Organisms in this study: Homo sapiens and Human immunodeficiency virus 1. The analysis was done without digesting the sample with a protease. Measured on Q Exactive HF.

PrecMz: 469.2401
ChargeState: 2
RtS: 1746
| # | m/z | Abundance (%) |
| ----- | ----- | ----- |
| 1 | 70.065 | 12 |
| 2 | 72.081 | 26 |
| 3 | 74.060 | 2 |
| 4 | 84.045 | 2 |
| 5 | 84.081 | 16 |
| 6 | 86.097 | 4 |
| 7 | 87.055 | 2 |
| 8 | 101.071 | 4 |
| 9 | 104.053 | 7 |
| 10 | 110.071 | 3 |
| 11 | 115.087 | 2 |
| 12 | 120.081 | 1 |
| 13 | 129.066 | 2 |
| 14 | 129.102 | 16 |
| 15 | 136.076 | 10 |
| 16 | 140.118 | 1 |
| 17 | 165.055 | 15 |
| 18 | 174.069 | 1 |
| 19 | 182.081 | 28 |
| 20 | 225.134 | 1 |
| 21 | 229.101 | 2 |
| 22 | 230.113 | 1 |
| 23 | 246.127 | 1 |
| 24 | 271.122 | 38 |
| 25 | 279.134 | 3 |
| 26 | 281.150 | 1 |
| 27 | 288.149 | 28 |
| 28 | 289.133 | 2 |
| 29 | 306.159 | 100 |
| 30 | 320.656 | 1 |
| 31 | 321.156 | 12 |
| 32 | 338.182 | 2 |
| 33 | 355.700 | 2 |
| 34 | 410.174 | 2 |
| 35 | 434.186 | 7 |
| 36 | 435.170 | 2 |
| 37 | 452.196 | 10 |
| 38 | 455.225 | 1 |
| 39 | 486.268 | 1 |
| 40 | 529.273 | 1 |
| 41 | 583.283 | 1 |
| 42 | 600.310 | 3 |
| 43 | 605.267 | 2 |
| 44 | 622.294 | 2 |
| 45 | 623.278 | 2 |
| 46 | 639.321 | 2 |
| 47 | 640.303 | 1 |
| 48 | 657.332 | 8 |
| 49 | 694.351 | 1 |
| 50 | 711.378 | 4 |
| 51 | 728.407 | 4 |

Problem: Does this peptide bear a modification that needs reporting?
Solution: No reportable modification.

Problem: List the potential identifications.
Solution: GAKTQNGVY (0.99)

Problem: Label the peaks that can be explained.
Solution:
- y1+, 182.08
- imm(V), 72.08
- imm(K-NH3), 84.08
- imm(Y), 136.08
- b7+, 657.33
- a2+, 101.07
- b6+, 600.31
- b7-H2O+, 639.32
- b2+, 129.07
- imm(T), 74.06
- imm(Q-NH3), 84.05
- imm(N), 87.06
- b7-NH3++, 320.66
- b5+, 486.27
- b6-NH3+, 583.28
- y2+, 281.15
- b7-NH3+, 640.30

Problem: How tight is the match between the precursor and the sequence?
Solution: -0.9 ppm, based on a calculated m/z of 469.2405.

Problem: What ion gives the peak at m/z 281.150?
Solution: m/z 281.150 is labelled y2+, which refers to the last 2 residues (VY), charge 1+.

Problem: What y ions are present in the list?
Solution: y1 and y2.